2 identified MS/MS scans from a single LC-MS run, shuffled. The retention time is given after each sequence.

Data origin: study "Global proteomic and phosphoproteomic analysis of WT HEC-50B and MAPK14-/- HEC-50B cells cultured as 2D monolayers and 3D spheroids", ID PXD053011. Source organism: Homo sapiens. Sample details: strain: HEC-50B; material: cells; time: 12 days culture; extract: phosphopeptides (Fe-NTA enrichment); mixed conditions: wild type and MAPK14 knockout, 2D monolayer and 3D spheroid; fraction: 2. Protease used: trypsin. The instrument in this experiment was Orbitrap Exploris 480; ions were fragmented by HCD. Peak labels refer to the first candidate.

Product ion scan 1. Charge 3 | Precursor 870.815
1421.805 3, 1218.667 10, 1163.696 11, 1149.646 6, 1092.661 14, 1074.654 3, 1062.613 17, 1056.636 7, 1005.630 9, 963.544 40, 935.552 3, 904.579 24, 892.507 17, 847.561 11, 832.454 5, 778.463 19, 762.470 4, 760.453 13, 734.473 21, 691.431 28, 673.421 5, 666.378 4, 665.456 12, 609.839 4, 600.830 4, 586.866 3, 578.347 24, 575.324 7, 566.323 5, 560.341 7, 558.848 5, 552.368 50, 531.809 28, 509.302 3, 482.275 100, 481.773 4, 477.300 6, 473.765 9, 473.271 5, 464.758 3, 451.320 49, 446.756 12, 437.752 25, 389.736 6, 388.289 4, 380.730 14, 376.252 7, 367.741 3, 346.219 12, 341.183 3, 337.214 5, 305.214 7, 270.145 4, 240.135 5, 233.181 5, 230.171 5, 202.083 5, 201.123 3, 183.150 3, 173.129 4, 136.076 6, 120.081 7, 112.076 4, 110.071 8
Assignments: y1 +K(tmtpro) = 451.32; y2 +T = 552.37; y3 +L = 665.46; y4 +S(ph) = 832.45; y5++ +L = 473.27; b1 +(tmtpro)-A = 376.25; b2 +T = 477.30; b3 +T = 578.35; b4 +L = 691.43; b5 +S = 778.46; b6 +N = 892.51; b7 +A = 963.54; b8 +V = 1062.61; b9 +S = 1149.65; y4-H3PO4 = 734.47; y4-H3PO4++ = 367.74; y5-H3PO4 = 847.56; y5-NH3++ = 464.76; y6-H3PO4 = 904.58; y7-H3PO4 = 1005.63; y8-H3PO4 = 1092.66; y9-H3PO4 = 1163.70; b3-H2O = 560.34; b4-H2O = 673.42; b5-H2O = 760.45; b10-H2O = 1218.67; a7 = 935.55; internal LS-CO = 173.13; internal LS = 201.12; internal SN = 202.08; cleaved tag = 305.21
Candidate: (tmtpro)-ATTLSNAVSSLASTGLS(ph)LTK(tmtpro)
Estimated confidence: 99%
Eluted at 81.5 min

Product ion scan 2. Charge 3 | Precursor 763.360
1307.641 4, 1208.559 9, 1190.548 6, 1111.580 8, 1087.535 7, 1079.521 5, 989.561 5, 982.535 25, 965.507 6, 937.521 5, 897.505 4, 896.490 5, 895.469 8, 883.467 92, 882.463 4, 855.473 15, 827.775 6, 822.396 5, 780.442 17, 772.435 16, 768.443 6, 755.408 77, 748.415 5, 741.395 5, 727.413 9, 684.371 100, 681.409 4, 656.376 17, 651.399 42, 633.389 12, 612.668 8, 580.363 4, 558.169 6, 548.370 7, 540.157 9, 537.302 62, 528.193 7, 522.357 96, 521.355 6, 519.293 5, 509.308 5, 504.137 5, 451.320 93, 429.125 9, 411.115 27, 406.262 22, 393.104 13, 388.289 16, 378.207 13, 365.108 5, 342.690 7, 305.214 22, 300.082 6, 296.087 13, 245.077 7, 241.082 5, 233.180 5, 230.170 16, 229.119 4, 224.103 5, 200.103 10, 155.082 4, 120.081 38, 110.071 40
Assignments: y1 +K(tmtpro) = 451.32; y2 +A = 522.36; y3 +E = 651.40; y4 +E = 780.44; y5 +D = 895.47; b1 +(tmtpro)-T = 406.26; b2 +M = 537.30; b3 +F = 684.37; b4 +A = 755.41; b5 +Q = 883.47; b6 +V = 982.54; b7 +E = 1111.58; y3-H2O = 633.39; y7-H3PO4 = 1079.52; y8-H3PO4 = 1208.56; b2-H2O = 519.29; b6-NH3 = 965.51; a2 = 509.31; a3 = 656.38; a4 = 727.41; a5 = 855.47; internal AQ = 200.10; internal VE = 229.12; internal DE = 245.08; F immonium = 120.08; cleaved tag = 305.21
Candidate: (tmtpro)-TMFAQVES(ph)DDEEAK(tmtpro)
Estimated confidence: 99%
Eluted at 56.8 min